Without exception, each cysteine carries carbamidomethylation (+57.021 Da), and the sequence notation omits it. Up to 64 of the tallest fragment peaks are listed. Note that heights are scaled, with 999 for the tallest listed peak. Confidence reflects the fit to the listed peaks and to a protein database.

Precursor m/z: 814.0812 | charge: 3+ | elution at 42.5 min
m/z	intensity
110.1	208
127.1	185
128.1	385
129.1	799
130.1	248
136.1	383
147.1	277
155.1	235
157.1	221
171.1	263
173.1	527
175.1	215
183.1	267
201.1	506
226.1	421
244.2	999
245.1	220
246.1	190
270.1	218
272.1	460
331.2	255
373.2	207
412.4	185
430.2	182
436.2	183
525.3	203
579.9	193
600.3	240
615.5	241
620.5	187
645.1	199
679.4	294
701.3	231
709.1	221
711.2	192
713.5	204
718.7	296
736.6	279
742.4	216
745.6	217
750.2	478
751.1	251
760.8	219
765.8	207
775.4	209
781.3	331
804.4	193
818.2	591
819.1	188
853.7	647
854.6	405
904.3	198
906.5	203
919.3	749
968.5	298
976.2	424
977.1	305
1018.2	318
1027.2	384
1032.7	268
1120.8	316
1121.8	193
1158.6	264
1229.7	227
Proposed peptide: VTSTTNMAYNKAPRPFGSVSSPK (99%)
Modified residues: none
Chemical formula: C106H170N30O34S
Mass error: +0.1 ppm
Intensity explained: 49%
Cleavages seen: 13 of 22
Source protein: PDZ and LIM domain protein 5 (Pdlim5, Q8CI51)
Protein positions: 117-139
Residues the ladder does not order: N6-M7, P13-S20
Marked peaks:
mz,ion
129.1,y1-H2O
136.1,Y immonium
147.1,y1
173.1,a2
183.1,b2-H2O
201.1,b2
226.1,y2-H2O
244.2,y2
270.1,b3-H2O
331.2,y3
579.9,y11²⁺
615.5,y12²⁺
679.4,y13²⁺
718.7,y20³⁺
736.6,y14²⁺
781.3,y22³⁺
818.2,y15²⁺
853.7,y16²⁺
919.3,y17²⁺ or b17²⁺
976.2,y18²⁺
1120.8,y21²⁺
1158.6,y11
1229.7,y12

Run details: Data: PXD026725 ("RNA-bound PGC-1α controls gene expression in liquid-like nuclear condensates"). Sampled organism(s): Mus musculus. Digest: trypsin. Expect fragment mass errors of up to 0.5 m/z.